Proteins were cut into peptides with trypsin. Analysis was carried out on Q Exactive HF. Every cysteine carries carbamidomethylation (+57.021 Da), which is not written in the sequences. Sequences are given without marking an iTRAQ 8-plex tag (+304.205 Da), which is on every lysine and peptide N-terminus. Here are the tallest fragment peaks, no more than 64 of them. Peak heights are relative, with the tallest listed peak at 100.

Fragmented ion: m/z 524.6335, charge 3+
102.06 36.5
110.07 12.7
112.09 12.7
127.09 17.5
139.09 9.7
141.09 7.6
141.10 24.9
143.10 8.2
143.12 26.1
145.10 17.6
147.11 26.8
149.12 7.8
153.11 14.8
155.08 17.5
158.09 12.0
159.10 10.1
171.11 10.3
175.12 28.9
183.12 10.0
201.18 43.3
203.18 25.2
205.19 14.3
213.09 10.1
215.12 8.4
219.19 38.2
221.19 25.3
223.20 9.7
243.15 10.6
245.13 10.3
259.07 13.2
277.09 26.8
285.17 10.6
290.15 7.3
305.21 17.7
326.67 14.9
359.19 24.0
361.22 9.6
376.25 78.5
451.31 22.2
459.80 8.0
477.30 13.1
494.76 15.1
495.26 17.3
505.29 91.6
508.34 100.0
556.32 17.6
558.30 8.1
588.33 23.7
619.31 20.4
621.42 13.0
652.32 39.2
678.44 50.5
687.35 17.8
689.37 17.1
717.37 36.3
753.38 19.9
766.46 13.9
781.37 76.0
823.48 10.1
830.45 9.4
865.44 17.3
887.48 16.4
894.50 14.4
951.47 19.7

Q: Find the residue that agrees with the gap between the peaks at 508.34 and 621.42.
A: The spacing of 113.08 matches leucine or isoleucine (L/I), whose residue mass is 113.08.

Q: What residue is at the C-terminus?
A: The residue is lysine (K).

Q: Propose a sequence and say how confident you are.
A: AEM(ox)ELGLGK
Posterior probability: 0.99
Other possibilities: n/a

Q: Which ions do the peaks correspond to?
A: y2 (508.34) | b2 (505.29) | b1 (376.25) | b4 (781.37) | y4 (678.44) | b3 (652.32) | imm E (102.06) | b4-64 (717.37) | b3-64 (588.33) | y1 (451.31) | b6 (951.47) | cleaved tag (305.21) | a2 (477.30) | y3 (621.42) | b5-64 (830.45)

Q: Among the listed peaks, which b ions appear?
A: b1, b2, b3, b4 and b6.

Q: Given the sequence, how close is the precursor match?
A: By calculation the m/z is 524.6356, which means an error of -4.0 ppm.

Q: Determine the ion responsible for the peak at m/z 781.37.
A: The peak at m/z 781.37 belongs to b4, i.e. the first 4 residues (AEME), charge 1+.